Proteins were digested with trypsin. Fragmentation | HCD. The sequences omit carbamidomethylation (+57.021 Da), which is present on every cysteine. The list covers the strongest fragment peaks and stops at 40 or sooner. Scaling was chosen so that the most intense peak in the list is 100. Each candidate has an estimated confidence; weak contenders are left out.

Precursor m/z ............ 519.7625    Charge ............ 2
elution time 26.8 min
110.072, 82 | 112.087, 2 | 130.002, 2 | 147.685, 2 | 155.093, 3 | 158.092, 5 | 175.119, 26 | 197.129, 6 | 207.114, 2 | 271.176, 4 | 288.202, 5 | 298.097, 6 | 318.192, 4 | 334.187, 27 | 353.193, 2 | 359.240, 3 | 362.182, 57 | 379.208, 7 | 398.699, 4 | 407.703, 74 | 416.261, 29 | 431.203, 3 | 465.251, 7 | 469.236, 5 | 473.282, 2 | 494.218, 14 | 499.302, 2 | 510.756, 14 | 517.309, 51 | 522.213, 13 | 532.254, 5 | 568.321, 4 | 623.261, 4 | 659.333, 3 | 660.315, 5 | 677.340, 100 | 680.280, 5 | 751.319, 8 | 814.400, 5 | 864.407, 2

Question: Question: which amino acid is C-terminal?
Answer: Arginine [R].

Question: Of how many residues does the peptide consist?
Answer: 9 residues long.

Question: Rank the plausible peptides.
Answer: (-17.03)-QLHCTGALR
Conf.: very high, 99%
Lower-ranked matches: n/a

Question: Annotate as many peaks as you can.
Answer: 110.072: immonium H | 112.087: immonium R-17 | 158.092: y1-17 | 175.119: y1 | 197.129: a2 | 207.114: b2-18 | 271.176: y2-17 | 288.202: y2 | 298.097: int HC | 334.187: a3 | 359.240: y3 | 362.182: b3 | 398.699: y7-18(2+) | 407.703: y7(2+) | 416.261: y4 | 494.218: a4 | 499.302: y5-18 | 510.756: p-18(2+) | 517.309: y5 | 522.213: b4 | 623.261: b5 | 659.333: y6-18 | 660.315: y6-17 | 677.340: y6 | 680.280: b6 | 751.319: b7 | 814.400: y7 | 864.407: b8

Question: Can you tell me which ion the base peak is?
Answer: Ion: y6. m/z: 677.340. Corresponds to the last 6 residues (CTGALR), charge 1+.

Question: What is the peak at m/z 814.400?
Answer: For m/z 814.400, the assignment is y7: the last 7 residues (HCTGALR), charge 1+.

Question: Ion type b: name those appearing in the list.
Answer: b3, b4, b5, b6, b7 and b8.